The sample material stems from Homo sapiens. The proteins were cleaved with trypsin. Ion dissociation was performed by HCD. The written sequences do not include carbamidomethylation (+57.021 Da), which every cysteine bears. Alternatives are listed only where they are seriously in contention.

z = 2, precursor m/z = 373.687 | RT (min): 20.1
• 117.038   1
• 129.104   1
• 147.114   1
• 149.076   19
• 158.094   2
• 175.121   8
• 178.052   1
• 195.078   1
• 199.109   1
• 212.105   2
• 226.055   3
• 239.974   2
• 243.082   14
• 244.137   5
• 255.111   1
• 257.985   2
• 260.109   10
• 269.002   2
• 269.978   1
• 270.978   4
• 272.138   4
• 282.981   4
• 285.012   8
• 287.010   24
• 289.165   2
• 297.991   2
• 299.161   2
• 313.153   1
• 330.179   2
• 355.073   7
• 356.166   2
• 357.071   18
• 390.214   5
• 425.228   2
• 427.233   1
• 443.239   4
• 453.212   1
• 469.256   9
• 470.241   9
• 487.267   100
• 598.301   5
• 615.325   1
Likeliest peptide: MQPTNR
Posterior probability: 99%
Other candidates: n/a
Molecular formula: C29H51N11O10S
Matched intensity: 61%
Backbone bonds with an ion: 5 of 5
Protein: tRNA-uridine aminocarboxypropyltransferase 2 (DTWD2, Q8NBA8)
Residues: 214-219
Taxon: Homo sapiens
Fragment assignments: y(1) at 175.121 | y(2) at 289.165 | y(3) at 390.214 | y(4) at 487.267 | y(4)²⁺ at 244.137 | y(5) at 615.325 | b(2) at 260.109 | y(1)-NH3 at 158.094 | y(2)-NH3 at 272.138 | y(4)-H2O at 469.256 | y(4)-NH3 at 470.241 | y(5)-NH3 at 598.301 | y(5)-H2O²⁺ at 299.161 | b(2)-NH3 at 243.082 | internal PT at 199.109 | internal PTN at 313.153